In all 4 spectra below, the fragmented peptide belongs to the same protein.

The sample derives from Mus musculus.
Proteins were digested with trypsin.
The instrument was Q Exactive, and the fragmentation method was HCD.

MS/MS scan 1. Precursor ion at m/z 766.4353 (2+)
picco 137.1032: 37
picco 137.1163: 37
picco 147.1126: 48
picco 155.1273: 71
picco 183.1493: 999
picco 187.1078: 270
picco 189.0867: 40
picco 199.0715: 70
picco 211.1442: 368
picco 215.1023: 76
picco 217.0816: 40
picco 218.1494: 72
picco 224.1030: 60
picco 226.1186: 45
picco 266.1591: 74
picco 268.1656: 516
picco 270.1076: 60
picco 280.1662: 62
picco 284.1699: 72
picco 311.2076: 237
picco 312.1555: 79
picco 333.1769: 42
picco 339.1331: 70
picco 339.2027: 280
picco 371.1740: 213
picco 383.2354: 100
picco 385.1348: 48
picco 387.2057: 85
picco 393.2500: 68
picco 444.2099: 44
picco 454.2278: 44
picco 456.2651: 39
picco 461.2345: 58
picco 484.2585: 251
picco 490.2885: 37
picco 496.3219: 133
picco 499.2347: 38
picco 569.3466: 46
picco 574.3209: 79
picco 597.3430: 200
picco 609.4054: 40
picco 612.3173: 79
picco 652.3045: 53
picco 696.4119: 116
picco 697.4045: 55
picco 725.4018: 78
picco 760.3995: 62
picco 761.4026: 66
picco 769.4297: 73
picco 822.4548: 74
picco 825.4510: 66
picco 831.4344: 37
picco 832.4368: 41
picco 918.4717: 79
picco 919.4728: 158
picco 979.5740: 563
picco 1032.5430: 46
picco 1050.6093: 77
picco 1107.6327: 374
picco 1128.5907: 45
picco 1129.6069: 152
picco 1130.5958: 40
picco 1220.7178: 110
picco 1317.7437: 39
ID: DVPLGAPLC[+57.0215]IIVEK[+8.0142]
Assignment confidence: confident, 99%
Explained peaks:
picco 137.1032: 37 [?]
picco 137.1163: 37 [y1-H2O]
picco 147.1126: 48 [?]
picco 155.1273: 71 [y1]
picco 183.1493: 999 [?]
picco 187.1078: 270 [a2]
picco 189.0867: 40 [?]
picco 199.0715: 70 [?]
picco 211.1442: 368 [?]
picco 215.1023: 76 [b2]
picco 217.0816: 40 [?]
picco 218.1494: 72 [?]
picco 224.1030: 60 [?]
picco 226.1186: 45 [internal GAP]
picco 266.1591: 74 [y2-H2O]
picco 268.1656: 516 [internal PLG]
picco 270.1076: 60 [?]
picco 280.1662: 62 [?]
picco 284.1699: 72 [y2]
picco 311.2076: 237 [?]
picco 312.1555: 79 [b3]
picco 333.1769: 42 [?]
picco 339.1331: 70 [?]
picco 339.2027: 280 [internal PLGA]
picco 371.1740: 213 [internal PLC[+57.0215]]
picco 383.2354: 100 [y3]
picco 385.1348: 48 [?]
picco 387.2057: 85 [internal LC[+57.0215]I]
picco 393.2500: 68 [?]
picco 444.2099: 44 [?]
picco 454.2278: 44 [?]
picco 456.2651: 39 [?]
picco 461.2345: 58 [?]
picco 484.2585: 251 [internal PLC[+57.0215]I]
picco 490.2885: 37 [y8(2+)]
picco 496.3219: 133 [y4]
picco 499.2347: 38 [?]
picco 569.3466: 46 [?]
picco 574.3209: 79 [?]
picco 597.3430: 200 [internal PLC[+57.0215]II]
picco 609.4054: 40 [y5]
picco 612.3173: 79 [?]
picco 652.3045: 53 [?]
picco 696.4119: 116 [internal PLC[+57.0215]IIV]
picco 697.4045: 55 [?]
picco 725.4018: 78 [?]
picco 760.3995: 62 [?]
picco 761.4026: 66 [?]
picco 769.4297: 73 [y6]
picco 822.4548: 74 [?]
picco 825.4510: 66 [?]
picco 831.4344: 37 [?]
picco 832.4368: 41 [?]
picco 918.4717: 79 [?]
picco 919.4728: 158 [?]
picco 979.5740: 563 [y8]
picco 1032.5430: 46 [?]
picco 1050.6093: 77 [y9]
picco 1107.6327: 374 [y10]
picco 1128.5907: 45 [?]
picco 1129.6069: 152 [?]
picco 1130.5958: 40 [?]
picco 1220.7178: 110 [y11]
picco 1317.7437: 39 [?]

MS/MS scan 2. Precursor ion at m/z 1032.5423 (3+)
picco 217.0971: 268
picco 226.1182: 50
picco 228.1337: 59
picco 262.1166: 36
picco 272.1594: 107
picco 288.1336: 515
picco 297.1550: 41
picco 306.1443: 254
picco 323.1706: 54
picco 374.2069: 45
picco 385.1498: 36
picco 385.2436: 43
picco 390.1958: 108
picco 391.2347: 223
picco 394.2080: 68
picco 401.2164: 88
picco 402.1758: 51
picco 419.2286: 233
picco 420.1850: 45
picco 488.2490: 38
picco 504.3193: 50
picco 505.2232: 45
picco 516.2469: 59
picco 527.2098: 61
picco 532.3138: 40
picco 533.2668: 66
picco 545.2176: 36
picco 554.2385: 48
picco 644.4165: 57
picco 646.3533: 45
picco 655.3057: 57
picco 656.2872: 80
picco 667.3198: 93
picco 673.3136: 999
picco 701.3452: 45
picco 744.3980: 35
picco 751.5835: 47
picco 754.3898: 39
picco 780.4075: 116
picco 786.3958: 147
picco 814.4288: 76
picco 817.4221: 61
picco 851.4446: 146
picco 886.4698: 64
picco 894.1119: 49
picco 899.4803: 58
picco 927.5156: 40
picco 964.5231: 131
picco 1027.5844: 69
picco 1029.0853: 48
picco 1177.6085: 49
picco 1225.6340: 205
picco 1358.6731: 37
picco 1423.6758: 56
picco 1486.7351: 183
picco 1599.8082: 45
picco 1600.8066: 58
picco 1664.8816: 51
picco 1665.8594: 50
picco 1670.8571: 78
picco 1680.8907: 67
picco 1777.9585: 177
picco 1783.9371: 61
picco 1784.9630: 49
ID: FSAIINPPQAC[+57.0215]ILAIGASEDKLIPADNEK
Assignment confidence: confident, 99%
Explained peaks:
picco 217.0971: 268 [b2-H2O]
picco 226.1182: 50 [internal PQ]
picco 228.1337: 59 [internal IN]
picco 262.1166: 36 [?]
picco 272.1594: 107 [internal SAI]
picco 288.1336: 515 [b3-H2O]
picco 297.1550: 41 [internal PQA]
picco 306.1443: 254 [b3]
picco 323.1706: 54 [internal PPQ]
picco 374.2069: 45 [?]
picco 385.1498: 36 [?]
picco 385.2436: 43 [internal SAII]
picco 390.1958: 108 [y3]
picco 391.2347: 223 [a4]
picco 394.2080: 68 [internal PPQA]
picco 401.2164: 88 [b4-H2O]
picco 402.1758: 51 [?]
picco 419.2286: 233 [b4]
picco 420.1850: 45 [?]
picco 488.2490: 38 [?]
picco 504.3193: 50 [a5]
picco 505.2232: 45 [y4]
picco 516.2469: 59 [?]
picco 527.2098: 61 [internal PADNE]
picco 532.3138: 40 [b5]
picco 533.2668: 66 [?]
picco 545.2176: 36 [?]
picco 554.2385: 48 [internal PPQAC[+57.0215]]
picco 644.4165: 57 [?]
picco 646.3533: 45 [b6]
picco 655.3057: 57 [y6-H2O]
picco 656.2872: 80 [y6-NH3]
picco 667.3198: 93 [internal PPQAC[+57.0215]I]
picco 673.3136: 999 [y6]
picco 701.3452: 45 [?]
picco 744.3980: 35 [?]
picco 751.5835: 47 [?]
picco 754.3898: 39 [?]
picco 780.4075: 116 [?]
picco 786.3958: 147 [y7]
picco 814.4288: 76 [?]
picco 817.4221: 61 [?]
picco 851.4446: 146 [?]
picco 886.4698: 64 [?]
picco 894.1119: 49 [?]
picco 899.4803: 58 [y8]
picco 927.5156: 40 [?]
picco 964.5231: 131 [?]
picco 1027.5844: 69 [y9]
picco 1029.0853: 48 [?]
picco 1177.6085: 49 [?]
picco 1225.6340: 205 [y23(2+)]
picco 1358.6731: 37 [y12]
picco 1423.6758: 56 [?]
picco 1486.7351: 183 [y14]
picco 1599.8082: 45 [y15]
picco 1600.8066: 58 [y15 isotope]
picco 1664.8816: 51 [?]
picco 1665.8594: 50 [?]
picco 1670.8571: 78 [y16]
picco 1680.8907: 67 [?]
picco 1777.9585: 177 [?]
picco 1783.9371: 61 [y17]
picco 1784.9630: 49 [?]

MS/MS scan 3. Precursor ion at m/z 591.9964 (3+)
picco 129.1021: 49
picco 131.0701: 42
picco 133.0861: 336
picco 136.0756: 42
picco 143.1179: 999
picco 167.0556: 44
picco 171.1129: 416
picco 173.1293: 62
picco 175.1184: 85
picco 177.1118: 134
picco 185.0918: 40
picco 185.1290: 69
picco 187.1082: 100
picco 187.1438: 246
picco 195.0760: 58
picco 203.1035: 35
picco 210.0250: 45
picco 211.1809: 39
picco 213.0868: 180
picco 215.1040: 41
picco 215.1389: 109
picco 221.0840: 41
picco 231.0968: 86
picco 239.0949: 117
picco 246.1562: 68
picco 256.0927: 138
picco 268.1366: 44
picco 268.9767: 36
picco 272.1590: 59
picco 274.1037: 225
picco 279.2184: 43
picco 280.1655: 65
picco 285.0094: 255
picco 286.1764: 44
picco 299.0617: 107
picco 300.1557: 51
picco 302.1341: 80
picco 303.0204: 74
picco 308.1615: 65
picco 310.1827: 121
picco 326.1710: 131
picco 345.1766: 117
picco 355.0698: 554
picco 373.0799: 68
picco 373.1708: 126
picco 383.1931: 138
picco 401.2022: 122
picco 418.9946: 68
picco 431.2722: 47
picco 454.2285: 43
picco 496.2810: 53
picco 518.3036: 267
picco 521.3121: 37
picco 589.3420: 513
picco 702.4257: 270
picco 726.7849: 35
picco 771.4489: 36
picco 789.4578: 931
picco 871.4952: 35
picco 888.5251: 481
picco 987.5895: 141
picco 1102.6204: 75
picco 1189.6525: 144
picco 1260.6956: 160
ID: GLETIASDVVSLASK[+57.0215]AR
Assignment confidence: fairly confident, 90%
Explained peaks:
picco 129.1021: 49 [?]
picco 131.0701: 42 [?]
picco 133.0861: 336 [?]
picco 136.0756: 42 [?]
picco 143.1179: 999 [a2]
picco 167.0556: 44 [?]
picco 171.1129: 416 [b2]
picco 173.1293: 62 [?]
picco 175.1184: 85 [y1]
picco 177.1118: 134 [?]
picco 185.0918: 40 [?]
picco 185.1290: 69 [internal IA]
picco 187.1082: 100 [internal VS]
picco 187.1438: 246 [internal TI-CO]
picco 195.0760: 58 [?]
picco 203.1035: 35 [internal ET-CO]
picco 210.0250: 45 [?]
picco 211.1809: 39 [?]
picco 213.0868: 180 [internal ET-H2O]
picco 215.1040: 41 [internal DV]
picco 215.1389: 109 [internal TI]
picco 221.0840: 41 [?]
picco 231.0968: 86 [internal ET]
picco 239.0949: 117 [?]
picco 246.1562: 68 [y2]
picco 256.0927: 138 [internal ASD-H2O]
picco 268.1366: 44 [?]
picco 268.9767: 36 [?]
picco 272.1590: 59 [a3]
picco 274.1037: 225 [internal ASD]
picco 279.2184: 43 [?]
picco 280.1655: 65 [?]
picco 285.0094: 255 [?]
picco 286.1764: 44 [internal TIA]
picco 299.0617: 107 [?]
picco 300.1557: 51 [b3]
picco 302.1341: 80 [internal SDV]
picco 303.0204: 74 [?]
picco 308.1615: 65 [?]
picco 310.1827: 121 [?]
picco 326.1710: 131 [?]
picco 345.1766: 117 [?]
picco 355.0698: 554 [?]
picco 373.0799: 68 [?]
picco 373.1708: 126 [internal ASDV]
picco 383.1931: 138 [b4-H2O]
picco 401.2022: 122 [b4]
picco 418.9946: 68 [?]
picco 431.2722: 47 [y3]
picco 454.2285: 43 [?]
picco 496.2810: 53 [b5-H2O]
picco 518.3036: 267 [y4]
picco 521.3121: 37 [?]
picco 589.3420: 513 [y5]
picco 702.4257: 270 [y6]
picco 726.7849: 35 [?]
picco 771.4489: 36 [y7-H2O]
picco 789.4578: 931 [y7]
picco 871.4952: 35 [y8-NH3]
picco 888.5251: 481 [y8]
picco 987.5895: 141 [y9]
picco 1102.6204: 75 [y10]
picco 1189.6525: 144 [y11]
picco 1260.6956: 160 [y12]

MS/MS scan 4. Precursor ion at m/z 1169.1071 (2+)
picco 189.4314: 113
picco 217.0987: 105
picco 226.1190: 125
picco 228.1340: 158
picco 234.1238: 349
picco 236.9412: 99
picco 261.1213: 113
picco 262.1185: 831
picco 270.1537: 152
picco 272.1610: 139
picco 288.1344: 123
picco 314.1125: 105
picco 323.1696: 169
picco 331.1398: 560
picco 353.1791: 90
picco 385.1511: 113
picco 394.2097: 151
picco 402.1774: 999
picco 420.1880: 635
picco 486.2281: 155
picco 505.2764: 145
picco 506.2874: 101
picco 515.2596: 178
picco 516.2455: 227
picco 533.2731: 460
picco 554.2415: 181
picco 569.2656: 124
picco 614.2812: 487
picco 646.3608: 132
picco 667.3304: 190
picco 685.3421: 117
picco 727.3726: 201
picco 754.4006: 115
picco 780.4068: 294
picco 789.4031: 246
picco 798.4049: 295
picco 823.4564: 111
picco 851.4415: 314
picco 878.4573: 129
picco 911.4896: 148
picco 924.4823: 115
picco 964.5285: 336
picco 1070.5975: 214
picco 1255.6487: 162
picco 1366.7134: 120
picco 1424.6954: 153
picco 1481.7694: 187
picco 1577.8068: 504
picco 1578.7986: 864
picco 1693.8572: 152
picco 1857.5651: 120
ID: NFSAIINPPQAC[+57.0215]ILAIGASEDK[+8.0142]
Assignment confidence: confident, 99%
Explained peaks:
picco 189.4314: 113 [?]
picco 217.0987: 105 [?]
picco 226.1190: 125 [internal PQ]
picco 228.1340: 158 [internal IN]
picco 234.1238: 349 [a2]
picco 236.9412: 99 [?]
picco 261.1213: 113 [?]
picco 262.1185: 831 [b2]
picco 270.1537: 152 [y2]
picco 272.1610: 139 [internal SAI]
picco 288.1344: 123 [?]
picco 314.1125: 105 [?]
picco 323.1696: 169 [internal PPQ]
picco 331.1398: 560 [b3-H2O]
picco 353.1791: 90 [?]
picco 385.1511: 113 [?]
picco 394.2097: 151 [internal PPQA]
picco 402.1774: 999 [b4-H2O]
picco 420.1880: 635 [b4]
picco 486.2281: 155 [y4]
picco 505.2764: 145 [a5]
picco 506.2874: 101 [?]
picco 515.2596: 178 [b5-H2O]
picco 516.2455: 227 [b5-NH3]
picco 533.2731: 460 [b5]
picco 554.2415: 181 [internal PPQAC[+57.0215]]
picco 569.2656: 124 [?]
picco 614.2812: 487 [y6]
picco 646.3608: 132 [b6]
picco 667.3304: 190 [?]
picco 685.3421: 117 [?]
picco 727.3726: 201 [y7]
picco 754.4006: 115 [?]
picco 780.4068: 294 [y8-H2O]
picco 789.4031: 246 [y15(2+)]
picco 798.4049: 295 [y8]
picco 823.4564: 111 [?]
picco 851.4415: 314 [?]
picco 878.4573: 129 [?]
picco 911.4896: 148 [y9]
picco 924.4823: 115 [?]
picco 964.5285: 336 [?]
picco 1070.5975: 214 [?]
picco 1255.6487: 162 [y12]
picco 1366.7134: 120 [?]
picco 1424.6954: 153 [?]
picco 1481.7694: 187 [?]
picco 1577.8068: 504 [y15]
picco 1578.7986: 864 [y15 isotope]
picco 1693.8572: 152 [?]
picco 1857.5651: 120 [?]

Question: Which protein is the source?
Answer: Dihydrolipoyllysine-residue acetyltransferase component of pyruvate dehydrogenase complex, mitochondrial (Dlat, Q8BMF4).

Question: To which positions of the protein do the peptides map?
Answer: DVPLGAPLCIIVEK (282-295), GLETIASDVVSLASKAR (528-544), NFSAIINPPQACILAIGASEDK (570-591), FSAIINPPQACILAIGASEDKLIPADNEK (571-599).

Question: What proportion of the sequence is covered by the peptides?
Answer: 10% of the protein: 61 of 642 residues.